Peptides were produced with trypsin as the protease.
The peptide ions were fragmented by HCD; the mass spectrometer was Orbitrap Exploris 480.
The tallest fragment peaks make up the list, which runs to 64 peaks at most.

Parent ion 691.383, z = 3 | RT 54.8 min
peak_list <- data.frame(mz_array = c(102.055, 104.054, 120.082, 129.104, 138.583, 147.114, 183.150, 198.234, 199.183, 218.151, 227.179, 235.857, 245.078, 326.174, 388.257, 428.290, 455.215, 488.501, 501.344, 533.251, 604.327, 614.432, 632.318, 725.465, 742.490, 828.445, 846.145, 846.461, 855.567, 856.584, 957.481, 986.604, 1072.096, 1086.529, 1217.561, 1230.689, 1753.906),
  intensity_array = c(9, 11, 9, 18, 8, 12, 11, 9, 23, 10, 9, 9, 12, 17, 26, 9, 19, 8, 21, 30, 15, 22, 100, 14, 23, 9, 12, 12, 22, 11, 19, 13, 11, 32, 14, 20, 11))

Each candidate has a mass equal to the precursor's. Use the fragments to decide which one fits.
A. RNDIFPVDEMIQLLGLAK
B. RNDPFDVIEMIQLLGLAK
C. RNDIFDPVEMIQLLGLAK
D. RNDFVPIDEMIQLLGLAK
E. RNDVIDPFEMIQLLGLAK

Pick D, RNDFVPIDEMIQLLGLAK.

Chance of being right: 0.99
Explained peaks: 102.055 -> imm(E), 104.054 -> imm(M), 120.082 -> imm(F), 129.104 -> y1-H2O+, 147.114 -> y1+, 199.183 -> internal LL-CO, 218.151 -> y2+, 227.179 -> internal LL, 245.078 -> internal DE, 326.174 -> internal PID, 388.257 -> y4+, 428.290 -> y8++, 455.215 -> internal PIDE, 501.344 -> y5+, 533.251 -> b4+, 604.327 -> a5+, 614.432 -> y6+, 632.318 -> b5+, 725.465 -> y7-NH3+, 742.490 -> y7+, 855.567 -> y8+, 957.481 -> b8+, 986.604 -> y9+, 1086.529 -> b9+, 1217.561 -> b10+, 1230.689 -> y11+